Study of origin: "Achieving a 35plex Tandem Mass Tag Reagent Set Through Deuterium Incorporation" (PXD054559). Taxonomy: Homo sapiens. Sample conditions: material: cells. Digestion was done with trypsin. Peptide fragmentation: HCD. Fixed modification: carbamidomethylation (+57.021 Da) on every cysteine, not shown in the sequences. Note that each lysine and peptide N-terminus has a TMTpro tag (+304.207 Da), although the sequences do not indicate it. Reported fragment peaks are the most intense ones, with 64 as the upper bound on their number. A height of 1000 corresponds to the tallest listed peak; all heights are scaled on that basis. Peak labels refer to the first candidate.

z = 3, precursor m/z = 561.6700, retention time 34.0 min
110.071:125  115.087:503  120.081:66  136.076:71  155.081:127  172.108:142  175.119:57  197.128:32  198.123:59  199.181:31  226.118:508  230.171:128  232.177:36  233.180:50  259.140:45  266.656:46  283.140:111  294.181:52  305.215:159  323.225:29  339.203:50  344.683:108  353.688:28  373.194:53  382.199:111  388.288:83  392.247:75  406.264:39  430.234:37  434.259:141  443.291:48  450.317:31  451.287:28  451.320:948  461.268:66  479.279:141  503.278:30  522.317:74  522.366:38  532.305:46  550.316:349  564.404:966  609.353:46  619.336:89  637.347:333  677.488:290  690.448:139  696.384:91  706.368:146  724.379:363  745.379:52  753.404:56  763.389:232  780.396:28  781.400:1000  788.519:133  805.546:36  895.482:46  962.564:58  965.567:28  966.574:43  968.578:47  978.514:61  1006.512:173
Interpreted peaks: 155.081 internal-GP | 198.123 internal-PQ-CO | 226.118 internal-PQ | 283.140 internal-GPQ | 305.215 cleaved tag | 339.203 internal-PQI | 392.247 b1 | 443.291 y5-NH3++ | 451.287 a2 | 451.320 y1 | 461.268 b2-H2O | 479.279 b2 | 522.317 a3 | 532.305 b3-H2O | 550.316 b3 | 564.404 y2 | 609.353 a4 | 619.336 b4-H2O | 637.347 b4 | 677.488 y3 | 696.384 a5 | 706.368 b5-H2O | 724.379 b5 | 753.404 a6 | 763.389 b6-H2O | 781.400 b6 | 788.519 y4-NH3 | 805.546 y4 | 978.514 a8 | 1006.512 b8
Top hit: SSASSGPQILK
Est. probability: 0.99
Mods: only the fixed ones
Elemental formula: C61[13C]14H129N15[15N]4O23
Monoisotopic mass: 1681.9860 Da
Mass error: +1.3 ppm
Matched intensity: 73%
Bond coverage: 10 of 10
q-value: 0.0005
Protein match: Integrin alpha-5 (ITGA5, P08648)
Measured neutral mass: 1681.988 Da
Order not shown by the fragments: none